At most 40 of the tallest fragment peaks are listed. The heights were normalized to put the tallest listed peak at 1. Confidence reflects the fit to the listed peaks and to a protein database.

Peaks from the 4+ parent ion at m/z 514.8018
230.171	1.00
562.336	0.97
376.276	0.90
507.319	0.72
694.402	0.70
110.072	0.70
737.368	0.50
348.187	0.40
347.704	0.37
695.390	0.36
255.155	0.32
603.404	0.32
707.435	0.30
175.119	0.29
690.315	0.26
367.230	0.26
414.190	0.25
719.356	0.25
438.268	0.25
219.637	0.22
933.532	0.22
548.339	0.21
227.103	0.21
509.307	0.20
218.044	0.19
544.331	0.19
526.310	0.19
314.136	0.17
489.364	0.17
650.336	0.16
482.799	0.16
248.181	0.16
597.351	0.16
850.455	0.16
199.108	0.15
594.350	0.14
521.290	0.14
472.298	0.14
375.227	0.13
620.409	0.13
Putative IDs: {"(+229.16)-HAAADAK(+229.16)PESLMK(+229.16)": "99%"}
Modifications: a TMT 6/10/11-plex tag on the N-terminus, a TMT 6/10/11-plex tag on K7 and a TMT 6/10/11-plex tag on K13
Chemical formula: C82[13C]12H157N20[15N]3O25S
Error: +1.2 ppm
Share of listed intensity explained: 58%
Backbone bonds with an ion: 9 of 12
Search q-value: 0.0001
Protein: Intraflagellar transport protein 81 homolog (Ift81, P83829)
Protein's organism: Rattus norvegicus
Measured neutral mass: 2055.178 Da
Stretches of unproven order: A4-D5, A6-K7, P8-E9
Ions assigned: cleaved tag at 230.171, b7++ at 562.336, y1 at 376.276, y2 at 507.319, Imm-H at 110.072, b5++ at 348.187, b3++ at 255.155, y4 at 707.435, b1 at 367.230, b2 at 438.268, b2++ at 219.637, y6 at 933.532, int. PE at 227.103, b3 at 509.307, int. DAK(+229.16) at 544.331, int. PES at 314.136, int. PE-CO at 199.108, b7+++ at 375.227, y3 at 620.409

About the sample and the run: The origin of the sample is Rattus norvegicus. Sample details: material: adenohypophysis; multiplexed conditions: negative control and GnRH (gonadorelin) treated. The digesting enzyme was trypsin. MS/MS on Q Exactive HF, fragmentation by HCD.